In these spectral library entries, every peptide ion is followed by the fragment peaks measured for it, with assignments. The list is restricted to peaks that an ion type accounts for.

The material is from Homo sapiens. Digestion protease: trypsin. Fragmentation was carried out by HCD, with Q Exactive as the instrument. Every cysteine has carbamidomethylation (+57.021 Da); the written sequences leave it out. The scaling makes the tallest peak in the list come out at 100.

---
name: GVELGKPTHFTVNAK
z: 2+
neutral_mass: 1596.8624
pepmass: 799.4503
mz_array: [110.073,129.104,147.115,157.099,186.126,218.153,286.143,299.212,315.171,332.198,399.229,428.256,456.253,532.319,571.824,584.323,600.339,656.879,679.386,690.878,721.406,726.402,790.442,790.932,816.450,996.537,997.524,1014.549,1142.655,1199.673,1266.693,1312.753]
intensity_array: [20,73,11,47,27,9,67,14,8,22,10,9,12,11,6,11,9,18,9,10,10,11,12,18,8,7,10,100,8,28,9,7]
ann: ["immonium H","a2","y1","b2","int. GK","y2","b3","int. LGK","y3-NH3","y3","b4","a5","b5","y5","y10(2+)","b11(2+)","y11(2+)","y12(2+)","y6","b13(2+)","y13(2+)","b14(2+)","parent-H2O(2+)","parent-NH3(2+)","y7","y9-H2O","y9-NH3","y9","y10","y11","b12","y12"]
Confidence: 99%

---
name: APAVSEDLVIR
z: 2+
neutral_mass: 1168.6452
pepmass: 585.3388
mz_array: [84.046,86.098,102.056,141.104,169.100,175.121,240.136,258.149,339.205,500.360,549.817,727.398,744.422,831.467,930.539,1001.576]
intensity_array: [5,100,6,11,17,13,15,19,4,3,6,3,3,20,9,10]
ann: ["immonium E-H2O","immonium L/I","immonium E","a2","b2","y1","b3","int. AVS","b4","y4","y10(2+)","y6-NH3","y6","y7","y8","y9"]
Confidence: 99%

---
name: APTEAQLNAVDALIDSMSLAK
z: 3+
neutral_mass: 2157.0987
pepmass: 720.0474
mz_array: [171.115,201.127,215.104,218.152,228.137,229.122,286.142,300.160,331.240,342.207,356.197,399.197,418.274,470.237,527.255,549.314,598.288,636.345,711.380,733.375,751.372,808.399,825.420,864.459,878.439,879.436,896.459,977.543,995.521,1048.569,1110.561,1163.613,1164.587,1181.601]
intensity_array: [8,9,14,15,15,9,17,11,10,7,7,10,19,9,9,10,29,36,23,7,94,11,36,100,7,20,64,29,10,14,23,58,31,28]
ann: ["int. AV","y2-NH3","int. VD","y2","int. LN","int. ID","int. AVD","int. DAL","y3","int. LID","int. QLN","b4","y4","b5","int. PTEAQ","y5","b6","y6","b7","y7-H2O","y7","b8-NH3","b8","y8","b9-H2O","b9-NH3","b9","y9","b10","y10","b11","y11","b12-NH3","b12"]
Confidence: 95%
Not ruled out: PATEAQLNAVDALIDSMSLAK (confidence 5%)

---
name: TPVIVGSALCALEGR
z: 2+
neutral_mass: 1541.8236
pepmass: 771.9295
mz_array: [169.136,171.116,175.122,185.166,197.130,199.111,213.162,232.142,280.169,298.180,310.217,312.234,383.272,393.259,411.264,482.339,510.336,545.317,705.344,818.440,889.470,976.495,1033.521,1132.595,1245.681,1344.739]
intensity_array: [10,13,7,11,22,22,15,8,8,69,16,5,15,5,40,4,11,6,12,11,11,18,100,90,41,14]
ann: ["int. PV-CO","a2","y1","int. VI-CO","int. PV","b2","int. VI","y2","b3-H2O","b3","int. PVI","int. VIV","a4","b4-H2O","b4","a5","b5","y5","y6","y7","y8","y9","y10","y11","y12","y13"]
Confidence: 99%